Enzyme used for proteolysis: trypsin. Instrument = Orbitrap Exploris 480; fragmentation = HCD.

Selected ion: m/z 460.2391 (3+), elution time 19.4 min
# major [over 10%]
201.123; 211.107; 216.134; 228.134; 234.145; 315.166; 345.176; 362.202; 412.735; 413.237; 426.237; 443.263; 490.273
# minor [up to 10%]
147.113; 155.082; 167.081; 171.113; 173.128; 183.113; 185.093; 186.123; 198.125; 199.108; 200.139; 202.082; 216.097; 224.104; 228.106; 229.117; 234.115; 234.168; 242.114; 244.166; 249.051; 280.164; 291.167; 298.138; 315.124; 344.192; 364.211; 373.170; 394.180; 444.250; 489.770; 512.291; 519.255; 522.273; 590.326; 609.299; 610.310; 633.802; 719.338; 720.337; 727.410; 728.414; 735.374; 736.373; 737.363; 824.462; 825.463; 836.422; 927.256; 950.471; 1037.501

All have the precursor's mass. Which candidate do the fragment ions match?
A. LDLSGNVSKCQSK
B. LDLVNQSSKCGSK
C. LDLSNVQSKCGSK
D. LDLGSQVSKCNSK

Best fit: C

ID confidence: very strong
Identified fragments: 147.11 y1 +K; 234.15 y2 +S; 291.17 y3 +G; 394.18 y4 +C; 522.27 y5 +K; 609.30 y6 +S; 737.36 y7 +Q; 836.42 y8 +V; 950.47 y9 +N; 1037.50 y10 +S; 519.26 y10 2+; 229.12 b2 +LD; 216.13 y2-H2O; 719.34 y7-H2O; 720.34 y7-NH3; 211.11 b2-H2O; 201.12 a2; 200.14 VQ-CO internal; 202.08 SN internal; 216.10 QS internal; 228.13 VQ internal; 315.17 LSN internal; 344.19 QSK internal; 443.26 VQSK internal